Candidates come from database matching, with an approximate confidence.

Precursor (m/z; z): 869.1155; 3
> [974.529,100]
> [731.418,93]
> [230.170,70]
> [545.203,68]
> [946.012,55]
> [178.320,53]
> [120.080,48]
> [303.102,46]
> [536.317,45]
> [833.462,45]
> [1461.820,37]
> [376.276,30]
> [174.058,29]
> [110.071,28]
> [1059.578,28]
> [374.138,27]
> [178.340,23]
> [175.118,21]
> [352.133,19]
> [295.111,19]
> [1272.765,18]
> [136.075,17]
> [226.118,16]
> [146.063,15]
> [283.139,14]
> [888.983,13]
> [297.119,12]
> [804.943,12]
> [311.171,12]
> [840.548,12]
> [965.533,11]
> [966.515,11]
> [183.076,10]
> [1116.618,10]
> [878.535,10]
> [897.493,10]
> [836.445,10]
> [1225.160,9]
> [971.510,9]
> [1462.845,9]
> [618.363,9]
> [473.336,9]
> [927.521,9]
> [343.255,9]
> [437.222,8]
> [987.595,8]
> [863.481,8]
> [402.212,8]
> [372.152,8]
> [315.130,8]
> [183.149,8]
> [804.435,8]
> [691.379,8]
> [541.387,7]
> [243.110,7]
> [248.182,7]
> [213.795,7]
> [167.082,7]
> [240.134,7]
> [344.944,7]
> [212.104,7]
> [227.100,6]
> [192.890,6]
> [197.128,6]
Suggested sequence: [Acetyl]-MEANGLGPQGFPELK[TMT6plex]NDTFLR (99%)
Mods: acetylation on the N-terminus and a TMT 6/10/11-plex tag on K15 | Molecular formula: C113[13C]4H182N29[15N]O35S | Precursor mass error: +1.4 ppm | Intensity explained: 66% | Cleavages seen: 14 of 20 | Protein match: Uroporphyrinogen decarboxylase (UROD, P06132) | Protein positions: 1-21 | Organism: Homo sapiens | Precursor neutral mass: 2604.325 Da | Order not shown by the fragments: P12-E13, L14-D17, T18-L20
Peak assignments:
> [974.529,100] (y15^2)
> [731.418,93] (y10^2)
> [230.170,70] (cleaved tag)
> [545.203,68] (b5)
> [946.012,55] (y14^2)
> [178.320,53] (none)
> [120.080,48] (imm. F)
> [303.102,46] (b2)
> [536.317,45] (y4)
> [833.462,45] (y12^2)
> [1461.820,37] (y10)
> [376.276,30] (none)
> [174.058,29] (b1)
> [110.071,28] (none)
> [1059.578,28] (y17^2)
> [374.138,27] (b3)
> [178.340,23] (none)
> [175.118,21] (y1)
> [352.133,19] (none)
> [295.111,19] (none)
> [1272.765,18] (none)
> [136.075,17] (none)
> [226.118,16] (int(PQ))
> [146.063,15] (a1)
> [283.139,14] (int(GPQ))
> [888.983,13] (y13-NH3^2)
> [297.119,12] (int(EAN-H2O))
> [804.943,12] (y11^2)
> [311.171,12] (none)
> [840.548,12] (none)
> [965.533,11] (y15-H2O^2)
> [966.515,11] (none)
> [183.076,10] (none)
> [1116.618,10] (y18^2)
> [878.535,10] (none)
> [897.493,10] (y13^2)
> [836.445,10] (none)
> [1225.160,9] (none)
> [971.510,9] (none)
> [1462.845,9] (none)
> [618.363,9] (y8^2)
> [473.336,9] (none)
> [927.521,9] (none)
> [343.255,9] (none)
> [437.222,8] (none)
> [987.595,8] (none)
> [863.481,8] (none)
> [402.212,8] (none)
> [372.152,8] (int(EANG))
> [315.130,8] (int(EAN))
> [183.149,8] (none)
> [804.435,8] (none)
> [691.379,8] (none)
> [541.387,7] (none)
> [243.110,7] (int(ANG))
> [248.182,7] (none)
> [213.795,7] (none)
> [167.082,7] (none)
> [240.134,7] (none)
> [344.944,7] (none)
> [212.104,7] (none)
> [227.100,6] (none)
> [192.890,6] (none)
> [197.128,6] (none)

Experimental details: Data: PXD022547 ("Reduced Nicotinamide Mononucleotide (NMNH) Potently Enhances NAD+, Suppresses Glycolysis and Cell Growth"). The sample derives from Homo sapiens. The proteins were cleaved with trypsin. Instrument used: Orbitrap Fusion Lumos. Fragmentation used: HCD.